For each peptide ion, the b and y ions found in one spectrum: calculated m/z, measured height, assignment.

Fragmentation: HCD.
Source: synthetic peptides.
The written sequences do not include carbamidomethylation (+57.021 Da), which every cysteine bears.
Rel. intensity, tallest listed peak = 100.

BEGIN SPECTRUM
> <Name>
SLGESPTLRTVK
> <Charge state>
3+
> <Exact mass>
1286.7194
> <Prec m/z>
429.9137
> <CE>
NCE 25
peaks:
147.113/3 (y1);
201.123/11 (b2);
407.761/12 (y7 2+);
451.277/21 (y8 2+);
515.798/3 (y9 2+);
544.309/100 (y10 2+);
600.851/3 (y11 2+);
717.462/2 (y6);
814.515/6 (y7);
901.547/3 (y8);
941.505/3 (b9)
END SPECTRUM

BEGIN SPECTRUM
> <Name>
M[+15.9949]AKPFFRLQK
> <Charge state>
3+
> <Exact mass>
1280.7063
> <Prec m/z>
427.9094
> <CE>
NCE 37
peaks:
147.113/37 (y1);
219.080/13 (b2);
275.171/4 (y2);
347.175/4 (b3);
388.255/4 (y3);
419.750/9 (y6 2+);
447.736/7 (b7 2+);
468.277/72 (y7 2+);
544.357/12 (y4);
691.425/70 (y5);
838.493/100 (y6);
935.546/71 (y7)
END SPECTRUM

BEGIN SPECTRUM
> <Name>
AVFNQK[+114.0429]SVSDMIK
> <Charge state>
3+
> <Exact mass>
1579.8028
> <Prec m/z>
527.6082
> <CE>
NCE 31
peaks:
147.113/27 (y1);
171.113/53 (b2);
260.197/16 (y2);
297.152/2 (y5 2+);
318.181/4 (b3);
391.237/18 (y3);
432.224/4 (b4);
506.264/15 (y4);
511.271/10 (y8 2+);
538.280/9 (b9 2+);
560.283/9 (b5);
575.300/26 (y9 2+);
593.296/80 (y5);
632.322/43 (y10 2+);
692.365/40 (y6);
705.856/76 (y11 2+);
755.390/5 (y12 2+);
779.397/100 (y7);
889.453/3 (b7);
1021.535/25 (y8);
1149.593/8 (y9);
1263.636/1 (y10)
END SPECTRUM

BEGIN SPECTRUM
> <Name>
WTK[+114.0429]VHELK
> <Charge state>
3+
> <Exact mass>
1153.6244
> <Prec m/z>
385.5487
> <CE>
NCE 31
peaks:
147.113/82 (y1);
260.197/61 (y2);
263.653/43 (y4 2+);
313.187/5 (y5 2+);
383.703/58 (b5 2+);
389.239/38 (y3);
448.225/43 (b6 2+);
504.767/8 (b7 2+);
526.298/100 (y4);
530.272/39 (b3);
625.367/50 (y5);
629.341/45 (b4);
766.399/11 (b5)
END SPECTRUM

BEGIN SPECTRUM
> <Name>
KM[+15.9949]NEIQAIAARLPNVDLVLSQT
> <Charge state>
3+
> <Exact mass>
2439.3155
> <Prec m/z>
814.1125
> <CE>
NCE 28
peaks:
120.066/6 (y1);
248.124/19 (y2);
335.156/19 (y3);
416.205/6 (b7 2+);
448.240/11 (y4);
472.747/7 (b8 2+);
508.266/4 (b9 2+);
621.835/9 (b11 2+);
632.307/3 (b5);
678.377/15 (b12 2+);
783.925/6 (b14 2+);
831.403/8 (b7);
833.459/17 (b15 2+);
890.972/63 (b16 2+);
944.487/4 (b8);
947.514/77 (b17 2+);
988.531/9 (y9);
997.049/100 (b18 2+);
1053.591/53 (b19 2+);
1097.107/20 (b20 2+)
END SPECTRUM

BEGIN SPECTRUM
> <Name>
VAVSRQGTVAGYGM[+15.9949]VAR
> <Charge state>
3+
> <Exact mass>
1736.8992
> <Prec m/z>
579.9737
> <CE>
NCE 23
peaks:
171.113/32 (b2);
175.119/4 (y1);
246.156/4 (y2);
270.181/5 (b3);
275.144/3 (y5 2+);
345.224/4 (y3);
356.676/17 (y6 2+);
385.187/17 (y7 2+);
400.225/28 (b8 2+);
420.705/35 (y8 2+);
449.759/26 (b9 2+);
470.239/9 (y9 2+);
485.277/30 (b10 2+);
492.260/7 (y4);
513.314/3 (b5);
513.788/15 (b11 2+);
549.281/57 (y5);
595.320/5 (b12 2+);
623.831/2 (b13 2+);
691.354/4 (y13 2+);
697.348/2 (b14 2+);
698.394/3 (b7);
712.345/30 (y6);
734.870/41 (y14 2+);
769.366/100 (y7);
784.404/99 (y15 2+);
799.442/37 (b8);
819.923/34 (y16 2+);
840.403/59 (y8);
898.510/30 (b9);
939.472/7 (y9);
969.548/13 (b10);
1026.569/15 (b11)
END SPECTRUM

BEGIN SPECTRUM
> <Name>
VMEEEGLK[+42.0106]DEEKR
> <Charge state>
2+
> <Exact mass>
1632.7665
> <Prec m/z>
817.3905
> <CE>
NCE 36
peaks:
175.119/35 (y1);
231.116/40 (b2);
303.214/32 (y2);
360.159/18 (b3);
432.257/16 (y3);
508.772/7 (y8 2+);
561.299/40 (y4);
573.293/6 (y9 2+);
637.815/5 (y10 2+);
676.326/49 (y5);
702.336/6 (y11 2+);
767.856/7 (y12 2+);
846.432/50 (y6);
959.516/20 (y7);
1016.537/100 (y8);
1145.580/54 (y9);
1274.622/37 (y10);
1403.665/47 (y11)
END SPECTRUM

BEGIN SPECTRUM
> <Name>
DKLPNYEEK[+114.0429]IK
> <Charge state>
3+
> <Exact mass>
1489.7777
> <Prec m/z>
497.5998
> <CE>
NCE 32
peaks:
147.113/18 (y1);
244.129/32 (b2);
260.197/21 (y2);
284.658/6 (b5 2+);
357.213/57 (b3);
366.190/2 (b6 2+);
454.266/12 (b4);
462.245/5 (y6 2+);
502.335/42 (y3);
567.793/19 (y8 2+);
568.309/65 (b5);
624.335/5 (y9 2+);
631.377/100 (y4);
731.372/23 (b6);
760.420/59 (y5);
860.415/4 (b7);
923.483/22 (y6);
989.457/3 (b8);
1037.526/6 (y7);
1134.579/3 (y8)
END SPECTRUM